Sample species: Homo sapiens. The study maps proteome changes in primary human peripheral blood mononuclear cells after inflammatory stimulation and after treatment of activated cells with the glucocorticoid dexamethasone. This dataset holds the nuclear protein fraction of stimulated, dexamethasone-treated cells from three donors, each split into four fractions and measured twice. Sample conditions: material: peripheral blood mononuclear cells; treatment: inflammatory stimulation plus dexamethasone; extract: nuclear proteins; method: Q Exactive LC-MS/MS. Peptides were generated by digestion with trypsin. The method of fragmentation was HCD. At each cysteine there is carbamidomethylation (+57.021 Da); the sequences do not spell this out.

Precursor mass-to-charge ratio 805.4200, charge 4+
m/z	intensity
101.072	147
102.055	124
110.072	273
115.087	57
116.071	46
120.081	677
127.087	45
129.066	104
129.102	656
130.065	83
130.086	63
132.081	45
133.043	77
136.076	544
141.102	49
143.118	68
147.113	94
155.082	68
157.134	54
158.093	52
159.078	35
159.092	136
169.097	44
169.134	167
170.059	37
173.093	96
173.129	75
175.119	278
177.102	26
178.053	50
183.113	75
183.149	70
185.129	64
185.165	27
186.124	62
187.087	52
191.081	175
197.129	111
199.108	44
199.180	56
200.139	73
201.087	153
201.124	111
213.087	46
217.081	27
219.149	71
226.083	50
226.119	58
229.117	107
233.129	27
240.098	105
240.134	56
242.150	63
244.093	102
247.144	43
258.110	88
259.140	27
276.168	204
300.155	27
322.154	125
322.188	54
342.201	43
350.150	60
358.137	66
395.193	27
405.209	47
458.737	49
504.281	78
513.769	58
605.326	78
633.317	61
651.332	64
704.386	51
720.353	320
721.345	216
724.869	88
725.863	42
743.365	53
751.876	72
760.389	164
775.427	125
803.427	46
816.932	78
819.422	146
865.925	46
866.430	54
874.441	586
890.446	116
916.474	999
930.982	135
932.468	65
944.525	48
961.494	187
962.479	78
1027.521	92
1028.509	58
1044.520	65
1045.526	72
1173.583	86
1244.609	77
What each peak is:
175.119: y1 +R
276.168: y2 +T
405.209: y3 +E
504.281: y4 +V
633.317: y5 +E
720.353: y6 +S
819.422: y7 +V
916.474: y8 +P
458.737: y8^2
1044.520: y9 +Q
1173.583: y10 +E
1244.609: y11 +A
247.144: b2 +FV
944.525: b8
651.332: b11^2 +NEN
724.869: b12^2 +F
760.389: b13^2 +A
816.932: b14^2 +I
874.441: b15^2 +D
930.982: b16^2 +L
158.093: y1-NH3
259.140: y2-NH3
1027.521: y9-NH3
513.769: y9-H2O^2
751.876: b13-NH3^2
865.925: b15-NH3^2
219.149: a2
157.134: int AI-CO
169.134: int PV-CO
173.093: int AE-CO
185.129: int AI
197.129: int PV
201.087: int AE
201.124: int EV-CO
217.081: int SE
226.083: int NE-H2O
226.119: int QP
229.117: int EV
240.098: int EQ-H2O
244.093: int NE
258.110: int EQ
300.155: int AID
342.201: int IDL
358.137: int NEN
101.072: Q immonium
102.055: E immonium
120.081: F immonium
866.430: b15-NH3^2 isotope
1045.526: y9 isotope
Ranking:
- FVGRQKEVNENFAIDLIAEQPVSEVETR picked at isotope +1: 90%
Molecular formula: C141H225N39O47
Calculated monoisotopic mass: 3216.6415 Da
Matched intensity: 57%
Protein: NADH dehydrogenase [ubiquinone] iron-sulfur protein 6, mitochondrial (NDUFS6, O75380)
Location: 56-83